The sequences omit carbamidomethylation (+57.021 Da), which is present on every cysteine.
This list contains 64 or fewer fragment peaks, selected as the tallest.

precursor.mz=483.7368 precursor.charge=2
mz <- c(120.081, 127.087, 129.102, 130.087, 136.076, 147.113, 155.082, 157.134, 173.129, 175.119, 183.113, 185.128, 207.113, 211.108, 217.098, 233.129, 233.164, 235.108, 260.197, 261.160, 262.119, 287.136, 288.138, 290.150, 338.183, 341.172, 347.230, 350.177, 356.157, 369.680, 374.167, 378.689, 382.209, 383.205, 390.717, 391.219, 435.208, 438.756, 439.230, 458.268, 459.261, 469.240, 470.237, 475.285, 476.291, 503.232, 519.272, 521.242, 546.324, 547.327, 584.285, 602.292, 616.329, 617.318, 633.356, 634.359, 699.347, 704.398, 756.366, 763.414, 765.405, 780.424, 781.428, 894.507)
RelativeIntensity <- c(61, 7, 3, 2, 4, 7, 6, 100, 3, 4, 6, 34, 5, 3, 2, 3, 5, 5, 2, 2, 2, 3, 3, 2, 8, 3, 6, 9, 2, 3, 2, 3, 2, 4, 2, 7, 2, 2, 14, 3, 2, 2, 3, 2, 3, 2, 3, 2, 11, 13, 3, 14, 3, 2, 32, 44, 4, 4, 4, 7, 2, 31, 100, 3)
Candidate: [-17.0265]-QVGPYTYR (0.90)
Monoisotopic mass: 965.4607 Da
Error: -1.7 ppm
Intensity explained: 13%
Bond coverage: 6 of 7
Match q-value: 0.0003
Peak identities:
- 136.076: immonium Y
- 175.119: y1
- 183.113: a2
- 211.108: b2
- 338.183: y2
- 341.172: y5-18^2
- 350.177: y5^2
- 369.680: y6-18^2
- 378.689: y6^2
- 439.230: y3
- 584.285: y4-18
- 602.292: y4
- 699.347: y5
- 756.366: y6
Likely interfering peptide: ALFSAQSIK (2+), giving y1 147.113, b2 185.128, y2 260.197, y3 347.230, y4 475.285, y5 546.324, y6 633.356, y7 780.424

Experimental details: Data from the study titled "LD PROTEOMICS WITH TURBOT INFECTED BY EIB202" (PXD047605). The analysed material came from Scophthalmus maximus. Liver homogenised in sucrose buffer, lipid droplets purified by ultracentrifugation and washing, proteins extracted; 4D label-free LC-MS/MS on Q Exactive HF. The digest was prepared with trypsin. Instrument: Q Exactive HF; fragmentation: HCD.